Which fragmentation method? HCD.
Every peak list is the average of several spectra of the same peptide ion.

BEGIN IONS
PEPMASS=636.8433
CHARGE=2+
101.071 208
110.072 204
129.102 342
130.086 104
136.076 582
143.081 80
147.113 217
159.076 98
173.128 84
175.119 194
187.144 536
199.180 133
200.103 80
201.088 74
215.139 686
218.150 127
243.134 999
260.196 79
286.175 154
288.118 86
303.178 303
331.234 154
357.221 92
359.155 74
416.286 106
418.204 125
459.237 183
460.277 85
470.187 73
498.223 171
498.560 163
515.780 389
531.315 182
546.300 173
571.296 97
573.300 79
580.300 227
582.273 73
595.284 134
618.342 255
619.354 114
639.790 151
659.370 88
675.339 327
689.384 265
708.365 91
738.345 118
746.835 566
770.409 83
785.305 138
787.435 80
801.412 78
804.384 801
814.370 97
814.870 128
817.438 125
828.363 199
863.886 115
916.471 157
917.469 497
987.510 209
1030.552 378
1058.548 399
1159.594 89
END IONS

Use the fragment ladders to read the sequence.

The neutral mass is 1271.672 Da for the 2+ precursor at m/z 636.8433.

From the C-terminus, the y series, with water plus one proton (19.018) as its origin:
y1 175.119: +156.101 = R
y? 303.178: +128.059 = a gap consistent with Q, or A + G
y? 418.204: +115.026 = D
y? 546.300: +128.096 = K
y? 675.339: +129.039 = E
y? 804.384: +129.045 = E
y? 917.469: +113.085 = L/I
y? 1030.552: +113.083 = L/I
y? 1159.594: +129.042 = E
From the final y ion to the whole peptide (MH+): 113.09 = L/I

Combined: LELLEEKD<128.059>R. These steps give only the mass of each gap. L is written for L/I.

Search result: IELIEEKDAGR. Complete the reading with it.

128.059 = AG (calculated 128.059)
Total: 1271.672 Da calculated, 1271.672 Da from the precursor.

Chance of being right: 99%
Marked peaks: 243.134 b2 | 804.384 y7 | 215.139 a2 | 917.469 y8 | 515.780 y9(2+) | 1030.552 y9 | 675.339 y6 | 303.178 y3 | 580.300 y10(2+) | 175.119 y1 | 459.237 y8(2+) | 546.300 y5 | 418.204 y4 | 571.296 y10-H2O(2+) | 1159.594 y10